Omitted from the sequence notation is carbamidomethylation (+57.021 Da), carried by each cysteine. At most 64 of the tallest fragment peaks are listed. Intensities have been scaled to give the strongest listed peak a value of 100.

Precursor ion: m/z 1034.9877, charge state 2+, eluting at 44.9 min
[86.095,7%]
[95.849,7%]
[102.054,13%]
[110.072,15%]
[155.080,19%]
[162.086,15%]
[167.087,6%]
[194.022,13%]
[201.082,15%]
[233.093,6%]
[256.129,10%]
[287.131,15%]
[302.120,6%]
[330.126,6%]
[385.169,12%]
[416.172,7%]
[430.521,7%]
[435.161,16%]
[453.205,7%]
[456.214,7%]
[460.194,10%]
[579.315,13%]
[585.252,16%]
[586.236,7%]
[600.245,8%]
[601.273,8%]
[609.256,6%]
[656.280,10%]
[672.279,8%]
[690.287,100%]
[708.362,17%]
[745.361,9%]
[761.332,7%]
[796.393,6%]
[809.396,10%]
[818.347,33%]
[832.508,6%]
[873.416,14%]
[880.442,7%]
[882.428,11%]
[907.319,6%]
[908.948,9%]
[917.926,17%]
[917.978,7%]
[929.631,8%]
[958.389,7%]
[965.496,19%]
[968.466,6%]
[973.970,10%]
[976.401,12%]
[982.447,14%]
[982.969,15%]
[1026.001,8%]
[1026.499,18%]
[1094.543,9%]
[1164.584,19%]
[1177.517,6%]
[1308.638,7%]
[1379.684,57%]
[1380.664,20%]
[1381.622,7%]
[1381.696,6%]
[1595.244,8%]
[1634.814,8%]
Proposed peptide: AISHGIESGIQASGAPGTEAES
Confidence: 90%
Modifications: none
Elemental formula: C85H137N25O35
Bond coverage: 12 of 21
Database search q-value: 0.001
Organism: Haloferax mediterranei
Peak assignments:
[86.095,7%] [L/I immonium]
[95.849,7%] [none]
[102.054,13%] [E immonium]
[110.072,15%] [H immonium]
[155.080,19%] [int(PG)]
[162.086,15%] [none]
[167.087,6%] [none]
[194.022,13%] [none]
[201.082,15%] [none]
[233.093,6%] [none]
[256.129,10%] [int(PGT)]
[287.131,15%] [int(QAS)]
[302.120,6%] [none]
[330.126,6%] [int(EAE)]
[385.169,12%] [int(PGTE)]
[416.172,7%] [none]
[430.521,7%] [none]
[435.161,16%] [y4]
[453.205,7%] [none]
[456.214,7%] [none]
[460.194,10%] [none]
[579.315,13%] [b6]
[585.252,16%] [none]
[586.236,7%] [none]
[600.245,8%] [none]
[601.273,8%] [none]
[609.256,6%] [none]
[656.280,10%] [none]
[672.279,8%] [y7-H2O]
[690.287,100%] [y7]
[708.362,17%] [b7]
[745.361,9%] [none]
[761.332,7%] [y8]
[796.393,6%] [none]
[809.396,10%] [b18-NH3^2]
[818.347,33%] [y9]
[832.508,6%] [none]
[873.416,14%] [b19-H2O^2]
[880.442,7%] [none]
[882.428,11%] [b19^2]
[907.319,6%] [none]
[908.948,9%] [b20-H2O^2]
[917.926,17%] [b20^2]
[917.978,7%] [none]
[929.631,8%] [none]
[958.389,7%] [y11-H2O]
[965.496,19%] [b10]
[968.466,6%] [none]
[973.970,10%] [b21-NH3^2]
[976.401,12%] [y11]
[982.447,14%] [b21^2]
[982.969,15%] [none]
[1026.001,8%] [parent-H2O^2]
[1026.499,18%] [parent-H2O^2+i]
[1094.543,9%] [none]
[1164.584,19%] [b12]
[1177.517,6%] [none]
[1308.638,7%] [b14]
[1379.684,57%] [b15]
[1380.664,20%] [none]
[1381.622,7%] [none]
[1381.696,6%] [none]
[1595.244,8%] [none]
[1634.814,8%] [b18]

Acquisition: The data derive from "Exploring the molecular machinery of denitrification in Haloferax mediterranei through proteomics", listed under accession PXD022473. Organism(s): Haloferax mediterranei ATCC 33500. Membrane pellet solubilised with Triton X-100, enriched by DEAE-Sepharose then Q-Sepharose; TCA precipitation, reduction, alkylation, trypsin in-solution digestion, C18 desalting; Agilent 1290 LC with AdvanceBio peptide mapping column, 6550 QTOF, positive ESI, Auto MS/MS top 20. The protease here was trypsin. The fragmentation method was CID.